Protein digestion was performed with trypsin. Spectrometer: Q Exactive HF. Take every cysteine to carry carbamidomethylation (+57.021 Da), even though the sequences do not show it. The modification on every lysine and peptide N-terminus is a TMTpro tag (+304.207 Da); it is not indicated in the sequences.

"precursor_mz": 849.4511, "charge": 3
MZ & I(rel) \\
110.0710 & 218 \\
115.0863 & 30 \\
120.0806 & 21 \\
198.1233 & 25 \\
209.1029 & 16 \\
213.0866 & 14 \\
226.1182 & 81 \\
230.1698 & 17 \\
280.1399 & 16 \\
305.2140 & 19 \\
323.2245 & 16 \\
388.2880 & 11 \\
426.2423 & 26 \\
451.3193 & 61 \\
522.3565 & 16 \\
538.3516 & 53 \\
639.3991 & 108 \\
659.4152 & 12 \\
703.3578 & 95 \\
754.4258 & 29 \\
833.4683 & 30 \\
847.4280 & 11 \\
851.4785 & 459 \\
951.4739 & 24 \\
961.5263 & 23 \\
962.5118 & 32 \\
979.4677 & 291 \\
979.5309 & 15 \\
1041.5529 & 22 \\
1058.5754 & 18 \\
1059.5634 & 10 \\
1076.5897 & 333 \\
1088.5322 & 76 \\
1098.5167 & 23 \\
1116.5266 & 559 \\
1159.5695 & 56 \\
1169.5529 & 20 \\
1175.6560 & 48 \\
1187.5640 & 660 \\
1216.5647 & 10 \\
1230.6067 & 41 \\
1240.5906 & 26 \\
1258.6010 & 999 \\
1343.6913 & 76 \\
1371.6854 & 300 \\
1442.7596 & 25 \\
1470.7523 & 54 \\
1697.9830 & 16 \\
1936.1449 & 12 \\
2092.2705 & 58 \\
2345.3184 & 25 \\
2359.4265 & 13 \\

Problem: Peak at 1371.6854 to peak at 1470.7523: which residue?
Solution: The residue mass of valine (V) is 99.0684, which matches the gap of 99.0669.

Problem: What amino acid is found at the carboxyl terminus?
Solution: K, that is, lysine.

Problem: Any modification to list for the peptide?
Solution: Negative.

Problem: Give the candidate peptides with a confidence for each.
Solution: PGEDFEHAALVPQPDTSK, probability 0.99

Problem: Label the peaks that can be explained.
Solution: 451.3193 [y1] | 538.3516 [y2] | 639.3991 [y3] | 754.4258 [y4] | 851.4785 [y5] | 426.2423 [y5^2+] | 979.5309 [y6] | 1076.5897 [y7] | 1175.6560 [y8] | 703.3578 [b4] | 979.4677 [b6] | 1116.5266 [b7] | 1187.5640 [b8] | 1258.6010 [b9] | 1371.6854 [b10] | 1470.7523 [b11] | 833.4683 [y5-18] | 961.5263 [y6-18] | 962.5118 [y6-17] | 1058.5754 [y7-18] | 1059.5634 [y7-17] | 1098.5167 [b7-18] | 1169.5529 [b8-18] | 1240.5906 [b9-18] | 951.4739 [a6] | 1088.5322 [a7] | 1159.5695 [a8] | 1230.6067 [a9] | 1343.6913 [a10] | 1442.7596 [a11] | 198.1233 [internal PQ-28] | 209.1029 [internal HA] | 213.0866 [internal PD] | 226.1182 [internal PQ] | 280.1399 [internal HAA] | 110.0710 [immonium H] | 120.0806 [immonium F] | 305.2140 [tag ion]

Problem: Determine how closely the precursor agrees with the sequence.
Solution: +0.2 ppm, based on a calculated m/z of 849.4509.